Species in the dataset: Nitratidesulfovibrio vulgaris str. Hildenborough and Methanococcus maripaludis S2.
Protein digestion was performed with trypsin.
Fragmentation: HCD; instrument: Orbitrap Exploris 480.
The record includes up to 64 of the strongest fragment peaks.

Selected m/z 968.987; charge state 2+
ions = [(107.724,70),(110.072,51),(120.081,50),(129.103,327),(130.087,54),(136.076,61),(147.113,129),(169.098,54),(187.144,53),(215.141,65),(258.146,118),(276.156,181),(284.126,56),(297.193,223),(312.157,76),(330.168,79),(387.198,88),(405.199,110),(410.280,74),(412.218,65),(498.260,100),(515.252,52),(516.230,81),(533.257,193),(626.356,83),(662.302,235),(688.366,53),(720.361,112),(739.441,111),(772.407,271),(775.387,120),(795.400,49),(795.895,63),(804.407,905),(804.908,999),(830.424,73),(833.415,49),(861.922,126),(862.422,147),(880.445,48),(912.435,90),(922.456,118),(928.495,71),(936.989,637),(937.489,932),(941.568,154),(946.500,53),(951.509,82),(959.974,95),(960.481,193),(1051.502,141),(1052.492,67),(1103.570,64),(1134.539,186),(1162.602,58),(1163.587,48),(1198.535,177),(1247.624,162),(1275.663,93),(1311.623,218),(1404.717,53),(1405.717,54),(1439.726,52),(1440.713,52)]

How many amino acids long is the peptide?
It contains 16 residues.

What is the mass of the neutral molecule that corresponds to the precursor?
Neutral mass: 1935.959 Da; formula: (m/z − 1.00728) × 2.

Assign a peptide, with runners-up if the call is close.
{"ITDPAKLM(ox)EFIEQEEK": "99%"}

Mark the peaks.
120.081 F immonium | 129.103 y1-H2O | 130.087 y1-NH3 | 147.113 y1 | 169.098 int(PA) | 187.144 a2 | 215.141 b2 | 258.146 y2-H2O | 276.156 y2 | 284.126 int(DPA) | 297.193 int(PAK) | 312.157 b3-H2O | 330.168 b3 | 405.199 y3 | 410.280 int(PAKL) | 412.218 int(DPAK) | 498.260 b5 | 515.252 y4-H2O | 516.230 y4-NH3 | 533.257 y4 | 626.356 b6 | 662.302 y5 | 688.366 y11-CH4SO++ | 720.361 y11++ | 739.441 b7 | 772.407 y13-CH4SO++ | 775.387 y6 | 795.400 y13-H2O++ | 795.895 y13-NH3++ | 804.407 y13++ | 804.908 y13++ iso1 | 861.922 y14++ | 862.422 y14++ iso1 | 880.445 y15-CH4SO++ | 912.435 y15++ | 922.456 y7 | 936.989 precursor-CH4SO++ | 937.489 precursor-CH4SO++ iso1 | 959.974 precursor-H2O++ | 960.481 precursor-NH3++ | 1051.502 y8 | 1134.539 y9-CH4SO | 1198.535 y9 | 1247.624 y10-CH4SO | 1275.663 b11 | 1311.623 y10 | 1404.717 b12 | 1405.717 b12 iso1 | 1439.726 y11

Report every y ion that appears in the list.
y1, y2, y3, y4, y5, y6, y7, y8, y9, y10, y11, y13, y14 and y15.